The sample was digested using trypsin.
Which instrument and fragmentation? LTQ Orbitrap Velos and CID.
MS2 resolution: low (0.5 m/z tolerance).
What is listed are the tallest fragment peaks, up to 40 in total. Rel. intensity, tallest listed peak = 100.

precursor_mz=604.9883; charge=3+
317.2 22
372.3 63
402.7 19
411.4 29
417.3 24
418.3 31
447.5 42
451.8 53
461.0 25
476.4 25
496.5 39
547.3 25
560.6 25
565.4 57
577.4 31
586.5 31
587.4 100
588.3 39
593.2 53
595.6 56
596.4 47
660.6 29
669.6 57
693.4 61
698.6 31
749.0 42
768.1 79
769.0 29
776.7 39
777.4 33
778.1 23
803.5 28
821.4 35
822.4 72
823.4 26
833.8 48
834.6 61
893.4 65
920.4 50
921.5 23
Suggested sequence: FLSQPFTVAEQFTGLK (confidence 99%)
Mods: none
Residues whose order the peaks leave open: F1-Q4, P5-F6, G14-K16
Assignments:
m/z 317.2: y3
m/z 418.3: y4
m/z 447.5: y8++
m/z 461.0: b8++
m/z 496.5: b9++
m/z 547.3: y10++
m/z 565.4: y5
m/z 669.6: y12++
m/z 693.4: y6
m/z 698.6: b12++
m/z 749.0: b13++
m/z 803.5: b7-H2O
m/z 821.4: b7
m/z 822.4: y7
m/z 823.4: y7 M+1
m/z 833.8: y15++ or b15++
m/z 893.4: y8
m/z 920.4: b8
m/z 921.5: b8 M+1